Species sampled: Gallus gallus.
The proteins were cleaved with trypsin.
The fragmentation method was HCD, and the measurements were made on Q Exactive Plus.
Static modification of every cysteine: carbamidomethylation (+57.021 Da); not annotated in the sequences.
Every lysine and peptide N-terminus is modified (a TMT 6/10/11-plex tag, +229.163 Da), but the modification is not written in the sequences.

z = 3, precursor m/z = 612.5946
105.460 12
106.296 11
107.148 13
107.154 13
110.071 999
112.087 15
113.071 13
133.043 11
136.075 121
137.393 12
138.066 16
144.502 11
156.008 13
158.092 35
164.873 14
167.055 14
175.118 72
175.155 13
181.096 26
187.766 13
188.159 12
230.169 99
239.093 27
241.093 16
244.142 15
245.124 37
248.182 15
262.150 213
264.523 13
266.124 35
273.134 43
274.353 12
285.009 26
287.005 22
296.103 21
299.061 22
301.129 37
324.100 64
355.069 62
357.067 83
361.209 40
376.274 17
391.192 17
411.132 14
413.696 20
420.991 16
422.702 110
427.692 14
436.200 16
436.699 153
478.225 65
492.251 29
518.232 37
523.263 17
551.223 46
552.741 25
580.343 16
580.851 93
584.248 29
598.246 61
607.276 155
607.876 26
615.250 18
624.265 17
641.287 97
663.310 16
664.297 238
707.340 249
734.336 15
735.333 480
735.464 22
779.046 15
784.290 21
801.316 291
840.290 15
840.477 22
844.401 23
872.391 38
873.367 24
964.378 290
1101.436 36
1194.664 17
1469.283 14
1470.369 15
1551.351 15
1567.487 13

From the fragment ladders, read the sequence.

Given a precursor m/z of 612.5946 and a charge of 3+, the neutral mass equals 1834.762 Da.

Reading the y ions from the C-terminus, with water plus a proton (19.018) as the start:
y1 175.118: +156.100 = R
y2 262.150: +87.032 = S
y3 391.192: +129.042 = E
y4 478.225: +87.033 = S
y5 641.287: +163.062 = Y
y6 801.316: +160.029 = C(+57.02)
y7 964.378: +163.062 = Y
y8 1101.436: +137.058 = H
From the final y ion to the whole peptide (MH+): 734.33 = a gap that this step does not resolve

b ions: N-terminus first, starting mass one proton (1.007):
b1 361.209: +360.202 = M with the terminal +229.16
b2 492.251: +131.042 = M
b3 607.276: +115.025 = tentatively D
b4 664.297: +57.021 = G
b5 735.333: +71.036 = A
b6 872.391: +137.058 = H

From these steps alone: MM[115.025 Da]GAHYCYSESR.

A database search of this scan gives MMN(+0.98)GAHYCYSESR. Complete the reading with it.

115.025 Da is N(+0.98), whose residues add up to 115.027.
The whole peptide comes to 1834.764 Da, against 1834.762 measured.

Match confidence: 0.99
Peak assignments: 175.118 is y1, 262.150 is y2, 391.192 is y3, 478.225 is y4, 641.287 is y5, 801.316 is y6, 964.378 is y7, 1101.436 is y8, 551.223 is y8++, 615.250 is y10++, 361.209 is b1, 492.251 is b2, 607.276 is b3, 664.297 is b4, 735.333 is b5, 872.391 is b6, 436.699 is b6++, 518.232 is b7++, 598.246 is b8++, 158.092 is y1-NH3, 244.142 is y2-H2O, 245.124 is y2-NH3, 624.265 is y5-NH3, 784.290 is y6-NH3, 427.692 is b6-H2O++, 707.340 is a5, 844.401 is a6, 266.124 is int GAH, 273.134 is int HY-CO, 296.103 is int YC-CO, 301.129 is int HY, 324.100 is int YC, 411.132 is int CYS, 110.071 is imm. H, 112.087 is imm. R-NH3, 133.043 is imm. C(cam), 136.075 is imm. Y, 230.169 is intact tag